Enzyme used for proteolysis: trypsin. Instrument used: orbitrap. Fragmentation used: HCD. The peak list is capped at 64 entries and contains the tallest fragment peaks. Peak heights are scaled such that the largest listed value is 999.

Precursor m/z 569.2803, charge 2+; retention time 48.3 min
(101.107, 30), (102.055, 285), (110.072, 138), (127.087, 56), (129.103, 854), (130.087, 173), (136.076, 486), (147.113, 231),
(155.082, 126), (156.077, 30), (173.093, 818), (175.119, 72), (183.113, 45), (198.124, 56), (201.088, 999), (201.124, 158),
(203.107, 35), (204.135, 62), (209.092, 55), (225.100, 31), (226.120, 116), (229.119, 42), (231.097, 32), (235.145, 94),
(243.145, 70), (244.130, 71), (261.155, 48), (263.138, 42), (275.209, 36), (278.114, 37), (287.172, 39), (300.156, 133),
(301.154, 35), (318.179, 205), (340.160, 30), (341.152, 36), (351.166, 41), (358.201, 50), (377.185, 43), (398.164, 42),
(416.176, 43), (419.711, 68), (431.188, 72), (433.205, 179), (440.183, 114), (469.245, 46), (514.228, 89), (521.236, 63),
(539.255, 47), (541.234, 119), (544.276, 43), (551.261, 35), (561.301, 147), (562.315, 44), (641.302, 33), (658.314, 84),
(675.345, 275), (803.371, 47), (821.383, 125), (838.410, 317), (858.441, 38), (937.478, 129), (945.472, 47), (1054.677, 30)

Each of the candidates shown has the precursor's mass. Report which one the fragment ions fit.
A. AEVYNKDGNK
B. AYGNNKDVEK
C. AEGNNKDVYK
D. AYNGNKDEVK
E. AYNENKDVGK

Answer: A

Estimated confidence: 0.99
Fragment annotation: y1 +K at 147.11, y2 +N at 261.16, y3 +G at 318.18, y4 +D at 433.21, y5 +K at 561.30, y6 +N at 675.35, y7 +Y at 838.41, y7 2+ at 419.71, y8 +V at 937.48, y8 2+ at 469.25, b2 +AE at 201.09, b3 +V at 300.16, y1-H2O at 129.10, y1-NH3 at 130.09, y2-H2O at 243.15, y2-NH3 at 244.13, y3-NH3 at 301.15, y4-NH3 at 416.18, y5-NH3 at 544.28, y6-NH3 at 658.31, y7-NH3 at 821.38, a2 at 173.09, int(EV-CO) at 201.12, int(EV) at 229.12, int(VY-CO) at 235.15, int(VY) at 263.14, int(YN) at 278.11, int(VYN) at 377.19, int(YNKD) at 521.24, immonium K at 101.11, immonium E at 102.06, immonium Y at 136.08